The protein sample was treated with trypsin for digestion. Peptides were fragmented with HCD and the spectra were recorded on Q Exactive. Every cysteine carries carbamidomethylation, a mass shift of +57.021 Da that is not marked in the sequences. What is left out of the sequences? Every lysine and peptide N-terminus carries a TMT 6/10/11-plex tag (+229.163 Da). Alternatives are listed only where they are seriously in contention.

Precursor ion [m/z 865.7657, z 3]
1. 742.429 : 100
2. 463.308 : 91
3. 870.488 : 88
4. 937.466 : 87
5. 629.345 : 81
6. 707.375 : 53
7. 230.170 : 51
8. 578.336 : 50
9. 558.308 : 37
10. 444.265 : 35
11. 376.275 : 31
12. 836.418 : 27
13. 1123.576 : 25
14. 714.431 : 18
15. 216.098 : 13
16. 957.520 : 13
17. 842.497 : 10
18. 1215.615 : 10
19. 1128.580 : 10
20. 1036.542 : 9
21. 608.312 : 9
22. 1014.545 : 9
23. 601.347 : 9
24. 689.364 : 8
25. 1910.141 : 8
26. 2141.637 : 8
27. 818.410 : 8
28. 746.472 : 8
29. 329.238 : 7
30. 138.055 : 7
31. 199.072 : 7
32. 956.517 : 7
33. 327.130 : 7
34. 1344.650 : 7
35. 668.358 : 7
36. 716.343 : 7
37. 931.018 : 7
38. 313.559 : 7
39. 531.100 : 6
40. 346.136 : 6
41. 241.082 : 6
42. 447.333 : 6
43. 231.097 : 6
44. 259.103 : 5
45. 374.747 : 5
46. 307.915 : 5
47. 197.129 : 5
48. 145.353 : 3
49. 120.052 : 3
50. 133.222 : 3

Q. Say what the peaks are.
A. y1 +K 376.275; y2 +S 463.308; y3 +D 578.336; y4 +Q[Deamidated] 707.375; y5 +E 836.418; y6 +T 937.466; y7 +V 1036.542; y8 +S 1123.576; b1 +V 329.238; b2 +D 444.265; b3 +N 558.308; b4 +A 629.345; b5 +L 742.429; b6 +Q 870.488; b7 +S 957.520; b8 +G 1014.545; b9 +N 1128.580; b10 +S 1215.615; y4-H2O 689.364; y5-H2O 818.410; a4 601.347; a5 714.431; a6 842.497; int. QS 216.098; int. TE 231.097; int. SGN 259.103; int. SGNS 346.136; whole tag 230.170

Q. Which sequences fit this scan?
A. VDNALQSGNSQESVTEQ[Deamidated]DSK, near certain, 99%

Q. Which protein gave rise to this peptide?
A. Immunoglobulin kappa constant (IGKC, P01834), residues 43 to 62 (other genes whose proteins hold it: 1).